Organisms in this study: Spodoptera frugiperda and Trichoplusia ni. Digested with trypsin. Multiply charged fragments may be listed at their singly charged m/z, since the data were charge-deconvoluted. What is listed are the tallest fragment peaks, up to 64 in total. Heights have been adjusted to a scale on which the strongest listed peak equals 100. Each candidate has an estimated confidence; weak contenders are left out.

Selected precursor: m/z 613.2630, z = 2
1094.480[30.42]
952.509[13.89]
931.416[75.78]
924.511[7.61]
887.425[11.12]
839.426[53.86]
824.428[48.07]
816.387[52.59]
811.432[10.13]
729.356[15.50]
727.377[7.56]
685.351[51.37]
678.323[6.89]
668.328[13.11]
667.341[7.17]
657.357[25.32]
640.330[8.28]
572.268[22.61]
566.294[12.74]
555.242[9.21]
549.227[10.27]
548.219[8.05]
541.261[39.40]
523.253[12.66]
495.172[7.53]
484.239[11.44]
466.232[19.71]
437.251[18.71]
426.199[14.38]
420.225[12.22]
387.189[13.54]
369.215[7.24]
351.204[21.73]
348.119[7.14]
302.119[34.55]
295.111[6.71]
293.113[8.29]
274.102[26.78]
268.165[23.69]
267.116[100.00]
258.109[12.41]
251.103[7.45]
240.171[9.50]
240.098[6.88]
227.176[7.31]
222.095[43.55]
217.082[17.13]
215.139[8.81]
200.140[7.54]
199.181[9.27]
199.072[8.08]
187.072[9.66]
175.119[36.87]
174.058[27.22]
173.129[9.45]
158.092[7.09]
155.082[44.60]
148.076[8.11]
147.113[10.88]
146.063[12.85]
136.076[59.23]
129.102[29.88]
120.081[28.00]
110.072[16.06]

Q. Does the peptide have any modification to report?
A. No, nothing to report.

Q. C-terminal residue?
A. R, that is, arginine.

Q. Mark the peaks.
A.
Y immonium 136.08
y1-NH3 158.09
y1 175.12
a2 267.12
b2 295.11
y3-NH3 420.23
y3 437.25
internal DSYE 495.17
internal YEYV 555.24
y4 566.29
y5 729.36
y6 816.39
y7 931.42
y8 1094.48

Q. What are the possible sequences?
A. MYDSYEYVR [0.99]

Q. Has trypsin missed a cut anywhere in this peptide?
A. No missed cleavages.

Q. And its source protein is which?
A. Dynein heavy chain, cytoplasmic (LOC118274050, A0A9R0EEP0, Spodoptera frugiperda), residues 1371 to 1379; number of other genes with the same peptide: 2.

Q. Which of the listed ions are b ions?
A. b2.

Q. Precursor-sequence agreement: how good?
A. Error in ppm: -0.6 (calculated m/z 613.2633).